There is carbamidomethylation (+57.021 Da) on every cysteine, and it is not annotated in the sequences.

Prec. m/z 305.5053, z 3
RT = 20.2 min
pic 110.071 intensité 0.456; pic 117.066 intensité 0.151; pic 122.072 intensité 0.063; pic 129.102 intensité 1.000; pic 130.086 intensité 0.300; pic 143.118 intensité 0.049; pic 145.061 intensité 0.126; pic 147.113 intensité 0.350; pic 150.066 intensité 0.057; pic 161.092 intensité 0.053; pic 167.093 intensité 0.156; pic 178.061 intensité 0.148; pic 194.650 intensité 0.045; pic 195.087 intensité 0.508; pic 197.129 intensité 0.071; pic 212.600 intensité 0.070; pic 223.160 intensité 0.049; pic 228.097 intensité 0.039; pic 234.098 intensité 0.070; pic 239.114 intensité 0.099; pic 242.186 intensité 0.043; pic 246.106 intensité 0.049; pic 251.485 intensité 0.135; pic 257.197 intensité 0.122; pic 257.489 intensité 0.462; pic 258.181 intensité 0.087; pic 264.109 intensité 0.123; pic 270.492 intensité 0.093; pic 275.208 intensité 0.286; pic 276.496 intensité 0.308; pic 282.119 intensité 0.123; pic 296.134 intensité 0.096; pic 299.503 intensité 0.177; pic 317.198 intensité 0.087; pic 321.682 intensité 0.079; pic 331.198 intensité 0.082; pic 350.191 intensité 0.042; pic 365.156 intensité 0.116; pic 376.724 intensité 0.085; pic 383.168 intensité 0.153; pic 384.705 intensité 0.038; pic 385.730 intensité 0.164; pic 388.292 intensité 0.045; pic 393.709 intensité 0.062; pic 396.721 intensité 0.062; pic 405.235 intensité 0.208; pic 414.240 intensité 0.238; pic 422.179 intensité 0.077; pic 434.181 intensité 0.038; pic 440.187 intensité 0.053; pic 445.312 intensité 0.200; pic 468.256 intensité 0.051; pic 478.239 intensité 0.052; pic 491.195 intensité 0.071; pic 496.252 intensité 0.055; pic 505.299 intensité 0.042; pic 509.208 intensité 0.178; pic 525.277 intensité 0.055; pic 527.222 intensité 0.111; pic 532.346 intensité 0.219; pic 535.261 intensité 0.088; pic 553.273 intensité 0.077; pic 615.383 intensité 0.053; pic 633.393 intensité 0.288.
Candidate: SGHTSGIKK
Estimated probability: 99%
Molecular formula: C38H67N13O13; Theoretical neutral mass: 913.4981 Da; Intensity explained: 79%; Bonds covered: 8 of 8; Source protein: Serine-threonine kinase receptor-associated protein (STRAP, Q9Y3F4); Organism: Homo sapiens
What each peak is: 110.071 = immonium H, 117.066 = a2, 129.102 = y1-18, 130.086 = y1-17, 145.061 = b2, 147.113 = y1, 167.093 = int GH-28, 194.650 = y3^2+, 195.087 = int GH, 223.160 = y4^2+, 228.097 = int TSG-18, 239.114 = int HT, 242.186 = int IK, 246.106 = int TSG, 257.197 = y2-18, 257.489 = y7^3+, 258.181 = y2-17, 275.208 = y2, 276.496 = y8^3+, 282.119 = b3, 296.134 = int GHT, 299.503 = p-18^3+, 317.198 = y6^2+, 365.156 = b4-18, 376.724 = y7-18^2+, 383.168 = b4, 384.705 = b8^2+, 385.730 = y7^2+, 388.292 = y3, 405.235 = y8-18^2+, 414.240 = y8^2+, 445.312 = y4, 509.208 = b6-18, 527.222 = b6, 532.346 = y5, 615.383 = y6-18, 633.393 = y6

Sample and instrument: Sample from Homo sapiens. Fragmented by HCD.